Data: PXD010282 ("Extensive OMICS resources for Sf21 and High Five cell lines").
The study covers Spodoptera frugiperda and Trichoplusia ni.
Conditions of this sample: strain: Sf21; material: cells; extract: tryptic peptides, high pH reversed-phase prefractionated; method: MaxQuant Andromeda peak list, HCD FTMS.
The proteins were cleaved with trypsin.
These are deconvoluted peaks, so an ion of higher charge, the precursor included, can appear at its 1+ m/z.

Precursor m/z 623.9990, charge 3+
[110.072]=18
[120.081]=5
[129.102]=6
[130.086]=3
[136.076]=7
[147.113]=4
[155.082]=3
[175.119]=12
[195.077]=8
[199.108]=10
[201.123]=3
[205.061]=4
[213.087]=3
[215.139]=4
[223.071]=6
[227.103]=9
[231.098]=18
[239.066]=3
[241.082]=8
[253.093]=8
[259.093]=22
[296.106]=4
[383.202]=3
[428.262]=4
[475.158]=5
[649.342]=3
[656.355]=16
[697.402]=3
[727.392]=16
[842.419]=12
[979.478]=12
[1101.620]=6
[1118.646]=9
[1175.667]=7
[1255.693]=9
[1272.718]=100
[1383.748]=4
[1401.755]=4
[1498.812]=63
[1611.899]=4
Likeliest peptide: EEIPEPGPPARPSIPQR (confidence 99%)
Monoisotopic mass: 1868.9745 Da; Precursor mass error: +0.4 ppm; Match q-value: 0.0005; Residues the ladder does not order: P8-R11, P12-Q16
Assignments: 1272.72 (y12), 1498.81 (y14), 259.09 (b2), 231.10 (a2), 175.12 (y1), 199.11 (internal-PE-CO), 227.10 (internal-PE), 1255.69 (y12-NH3), 1118.65 (y10), 241.08 (b2-H2O), 1175.67 (y11), 1101.62 (y10-NH3), 1611.90 (y15), 1401.76 (y13), 1383.75 (y13-H2O), 201.12 (internal-SI), 155.08 (internal-PG), 383.20 (y3-NH3), 697.40 (y6)